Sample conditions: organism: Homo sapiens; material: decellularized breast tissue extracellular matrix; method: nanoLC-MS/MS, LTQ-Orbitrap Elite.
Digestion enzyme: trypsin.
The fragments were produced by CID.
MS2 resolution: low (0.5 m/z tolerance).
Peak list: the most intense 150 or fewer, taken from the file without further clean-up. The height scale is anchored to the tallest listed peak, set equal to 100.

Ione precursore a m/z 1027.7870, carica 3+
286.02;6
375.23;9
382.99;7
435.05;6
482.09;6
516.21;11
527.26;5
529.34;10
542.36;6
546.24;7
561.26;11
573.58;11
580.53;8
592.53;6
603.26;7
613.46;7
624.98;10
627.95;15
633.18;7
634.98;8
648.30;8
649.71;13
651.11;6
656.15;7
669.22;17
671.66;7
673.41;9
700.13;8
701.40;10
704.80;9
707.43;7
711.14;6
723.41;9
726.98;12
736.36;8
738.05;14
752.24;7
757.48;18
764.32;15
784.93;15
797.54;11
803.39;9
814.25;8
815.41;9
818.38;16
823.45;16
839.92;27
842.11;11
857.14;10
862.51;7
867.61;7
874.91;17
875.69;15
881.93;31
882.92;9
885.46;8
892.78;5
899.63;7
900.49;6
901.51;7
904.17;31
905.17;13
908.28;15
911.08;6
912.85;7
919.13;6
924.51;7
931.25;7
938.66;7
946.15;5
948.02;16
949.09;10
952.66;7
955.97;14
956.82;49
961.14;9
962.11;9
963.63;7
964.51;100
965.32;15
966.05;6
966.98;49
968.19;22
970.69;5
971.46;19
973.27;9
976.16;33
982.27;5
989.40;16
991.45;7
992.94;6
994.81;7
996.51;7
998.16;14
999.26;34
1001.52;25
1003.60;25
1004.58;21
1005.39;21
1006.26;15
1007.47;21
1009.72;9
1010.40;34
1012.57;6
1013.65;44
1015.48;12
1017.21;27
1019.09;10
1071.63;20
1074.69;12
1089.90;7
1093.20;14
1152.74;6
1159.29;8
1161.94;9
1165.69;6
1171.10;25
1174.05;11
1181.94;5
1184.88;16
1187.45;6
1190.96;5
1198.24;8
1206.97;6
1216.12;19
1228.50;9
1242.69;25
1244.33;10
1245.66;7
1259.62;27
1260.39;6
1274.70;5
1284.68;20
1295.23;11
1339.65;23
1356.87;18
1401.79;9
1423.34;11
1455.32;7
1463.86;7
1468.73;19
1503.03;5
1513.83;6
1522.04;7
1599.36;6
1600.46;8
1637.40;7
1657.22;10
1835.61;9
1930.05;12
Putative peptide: FSESLSTQFSGANLVMTEMPGMSGQDAMK
Confidence: 85%
Also possible: none of these [15%]
Precursor mass error: -6.7 ppm | Share of listed intensity explained: 15%
Peak assignments: [(736.36, "y7"), (924.51, "y9"), (757.48, "y14^2+"), (955.97, "y18^2+"), (1165.69, "y22^2+"), (1216.12, "y23^2+"), (1259.62, "y24^2+"), (752.24, "b7"), (1242.69, "b12"), (784.93, "b15^2+"), (1930.05, "b18"), (1245.66, "b24^2+"), (546.24, "b5-H2O"), (1010.40, "b9-NH3"), (1339.65, "b13-NH3"), (956.82, "b18-H2O^2+")]